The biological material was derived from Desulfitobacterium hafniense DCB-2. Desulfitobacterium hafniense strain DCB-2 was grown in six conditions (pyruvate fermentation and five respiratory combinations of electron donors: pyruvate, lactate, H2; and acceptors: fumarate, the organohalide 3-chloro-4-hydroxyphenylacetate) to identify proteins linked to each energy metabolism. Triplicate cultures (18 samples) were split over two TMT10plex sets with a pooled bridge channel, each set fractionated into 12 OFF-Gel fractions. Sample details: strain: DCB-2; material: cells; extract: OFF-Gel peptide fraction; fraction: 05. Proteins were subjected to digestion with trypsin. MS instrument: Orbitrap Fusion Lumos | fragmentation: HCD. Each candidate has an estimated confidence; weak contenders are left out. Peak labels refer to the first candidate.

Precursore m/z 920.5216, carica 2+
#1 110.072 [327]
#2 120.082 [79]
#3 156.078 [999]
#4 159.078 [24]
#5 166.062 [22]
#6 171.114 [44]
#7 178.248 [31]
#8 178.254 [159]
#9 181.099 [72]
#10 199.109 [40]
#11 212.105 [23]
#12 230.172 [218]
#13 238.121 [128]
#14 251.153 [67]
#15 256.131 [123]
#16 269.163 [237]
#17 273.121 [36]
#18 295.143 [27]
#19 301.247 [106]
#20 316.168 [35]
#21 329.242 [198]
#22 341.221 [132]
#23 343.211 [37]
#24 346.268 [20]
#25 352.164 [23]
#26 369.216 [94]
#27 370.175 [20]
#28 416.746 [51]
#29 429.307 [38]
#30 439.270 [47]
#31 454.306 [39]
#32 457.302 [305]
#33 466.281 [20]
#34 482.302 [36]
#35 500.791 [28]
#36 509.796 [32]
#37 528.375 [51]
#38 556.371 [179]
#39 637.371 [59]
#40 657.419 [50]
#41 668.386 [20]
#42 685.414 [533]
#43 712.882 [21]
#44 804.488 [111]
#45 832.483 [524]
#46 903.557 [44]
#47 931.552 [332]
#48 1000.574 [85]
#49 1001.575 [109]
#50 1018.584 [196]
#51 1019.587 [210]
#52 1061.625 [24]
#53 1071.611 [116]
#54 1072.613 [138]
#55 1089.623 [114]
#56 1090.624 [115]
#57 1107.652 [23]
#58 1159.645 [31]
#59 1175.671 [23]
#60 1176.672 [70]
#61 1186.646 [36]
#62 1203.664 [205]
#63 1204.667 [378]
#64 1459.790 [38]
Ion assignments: imm H (110.07), imm F (120.08), y1 (156.08), SA internal (159.08), GL internal (171.11), PT-18 internal (181.10), PT internal (199.11), NP internal (212.11), whole tag (230.17), PTG-18 internal (238.12), y2-18 (251.15), PTG internal (256.13), y2 (269.16), SAN internal (273.12), a1 (301.25), b1 (329.24), PTGL internal (369.22), SANP internal (370.18), a2 (429.31), y4 (439.27), b2 (457.30), PTGLL internal (482.30), a3 (528.38), b3 (556.37), y6 (637.37), a4 (657.42), b4-17 (668.39), b4 (685.41), a5 (804.49), b5 (832.48), a6 (903.56), b6 (931.55), b7-18 (1000.57), b7 (1018.58), b7 13C (1019.59), a8 (1061.63), b8-18 (1071.61), b8-18 13C (1072.61), b8 (1089.62), b8 13C (1090.62), a9 (1175.67), b9-17 (1186.65), b9 (1203.66)
Candidate: [TMT6plex]-VQVEFVSANPTGLLH
Confidence: 99%
Chemical formula: C81[13C]4H135N20[15N]O24
Matched intensity: 83%
Protein: Arginine--tRNA ligase (argS, B8FZ89)
Protein positions: 128-142
Observed mass: 1839.029 Da
Cleavage: one end was not made by the enzyme